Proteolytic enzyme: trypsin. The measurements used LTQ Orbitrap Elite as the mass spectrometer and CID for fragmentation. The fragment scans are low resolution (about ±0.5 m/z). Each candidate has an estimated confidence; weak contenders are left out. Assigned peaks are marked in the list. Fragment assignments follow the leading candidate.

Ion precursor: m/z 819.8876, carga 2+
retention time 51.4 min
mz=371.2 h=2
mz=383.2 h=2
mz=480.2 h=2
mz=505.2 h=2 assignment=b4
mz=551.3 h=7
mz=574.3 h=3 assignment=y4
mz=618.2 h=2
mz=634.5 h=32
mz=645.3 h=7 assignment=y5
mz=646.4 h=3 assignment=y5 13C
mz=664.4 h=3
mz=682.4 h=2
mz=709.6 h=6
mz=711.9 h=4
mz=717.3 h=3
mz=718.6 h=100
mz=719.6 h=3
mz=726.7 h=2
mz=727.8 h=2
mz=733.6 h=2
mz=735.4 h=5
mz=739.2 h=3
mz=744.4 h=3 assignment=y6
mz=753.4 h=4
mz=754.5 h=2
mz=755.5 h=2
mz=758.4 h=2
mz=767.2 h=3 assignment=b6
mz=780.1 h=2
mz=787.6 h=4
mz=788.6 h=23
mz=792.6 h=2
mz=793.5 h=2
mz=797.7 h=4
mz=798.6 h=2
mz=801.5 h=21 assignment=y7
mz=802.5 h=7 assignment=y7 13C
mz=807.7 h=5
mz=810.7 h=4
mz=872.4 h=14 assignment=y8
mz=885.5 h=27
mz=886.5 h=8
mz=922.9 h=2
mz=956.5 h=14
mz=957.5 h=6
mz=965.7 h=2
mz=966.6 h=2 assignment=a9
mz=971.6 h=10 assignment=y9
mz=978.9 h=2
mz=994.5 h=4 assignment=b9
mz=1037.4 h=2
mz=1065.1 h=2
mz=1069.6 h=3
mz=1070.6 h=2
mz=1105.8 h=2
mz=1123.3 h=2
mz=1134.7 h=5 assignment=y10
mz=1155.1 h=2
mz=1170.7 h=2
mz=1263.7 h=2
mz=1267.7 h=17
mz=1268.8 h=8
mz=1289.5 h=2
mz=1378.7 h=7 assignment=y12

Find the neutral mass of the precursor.
Result 1637.761 Da; calc: (m/z − 1.00728) × 2.

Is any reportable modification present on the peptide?
Yes, as follows: oxidation on M2.

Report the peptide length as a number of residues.
14 residues long.

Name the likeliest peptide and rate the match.
1) IM(+15.99)DEYVAGVATYYK, 0.99

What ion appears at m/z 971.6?
m/z 971.6 = y9; the last 9 residues (VAGVATYYK), charge 1+.

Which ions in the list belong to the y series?
y4, y5, y6, y7, y8, y9, y10 and y12.

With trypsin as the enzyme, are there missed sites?
Missed sites: 0.